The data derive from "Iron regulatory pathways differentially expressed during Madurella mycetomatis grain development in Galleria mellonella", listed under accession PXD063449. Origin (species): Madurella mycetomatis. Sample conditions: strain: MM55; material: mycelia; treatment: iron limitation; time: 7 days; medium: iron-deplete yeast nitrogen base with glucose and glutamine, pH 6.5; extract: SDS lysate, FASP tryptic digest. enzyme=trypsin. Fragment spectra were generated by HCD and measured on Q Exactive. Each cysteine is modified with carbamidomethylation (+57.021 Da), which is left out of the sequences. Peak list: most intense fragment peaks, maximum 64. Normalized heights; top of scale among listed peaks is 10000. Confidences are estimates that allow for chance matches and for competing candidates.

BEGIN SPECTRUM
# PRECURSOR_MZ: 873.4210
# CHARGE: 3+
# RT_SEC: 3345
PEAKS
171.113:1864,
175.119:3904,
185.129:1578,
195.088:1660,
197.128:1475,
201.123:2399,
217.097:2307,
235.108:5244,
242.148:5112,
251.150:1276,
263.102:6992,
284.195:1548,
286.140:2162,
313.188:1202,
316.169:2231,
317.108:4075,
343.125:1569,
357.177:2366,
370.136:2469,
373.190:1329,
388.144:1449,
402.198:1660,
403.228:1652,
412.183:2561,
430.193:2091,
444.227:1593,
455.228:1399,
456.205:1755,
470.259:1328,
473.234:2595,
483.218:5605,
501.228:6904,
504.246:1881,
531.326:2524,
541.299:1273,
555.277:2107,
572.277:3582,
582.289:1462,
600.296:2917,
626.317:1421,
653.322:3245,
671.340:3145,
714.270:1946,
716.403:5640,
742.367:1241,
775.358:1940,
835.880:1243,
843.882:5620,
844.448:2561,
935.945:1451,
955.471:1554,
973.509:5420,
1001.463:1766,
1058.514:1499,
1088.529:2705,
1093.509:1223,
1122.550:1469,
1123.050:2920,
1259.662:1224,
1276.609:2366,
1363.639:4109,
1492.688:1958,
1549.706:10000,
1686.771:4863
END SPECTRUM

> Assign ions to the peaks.
* 171.113 = internal LG
* 175.119 = y1+
* 185.129 = internal AL
* 195.088 = internal HG
* 235.108 = a2+
* 242.148 = internal LGA
* 251.150 = internal LH
* 263.102 = b2+
* 286.140 = internal DLG
* 316.169 = internal ALM
* 357.177 = internal DLGA
* 373.190 = internal GALM
* 403.228 = y3+
* 504.246 = b5+
* 531.326 = y4+
* 716.403 = y6+
* 775.358 = y14++
* 843.882 = y15++
* 844.448 = y7+
* 935.945 = y17++
* 973.509 = y8+
* 1001.463 = y18++
* 1088.529 = y9+
* 1093.509 = y20++
* 1276.609 = y11+
* 1363.639 = y12+
* 1492.688 = y13+
* 1549.706 = y14+
* 1686.771 = y15+

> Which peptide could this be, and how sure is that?
FDLGALMALHGESSTDEQGQKVER (confidence 0.99)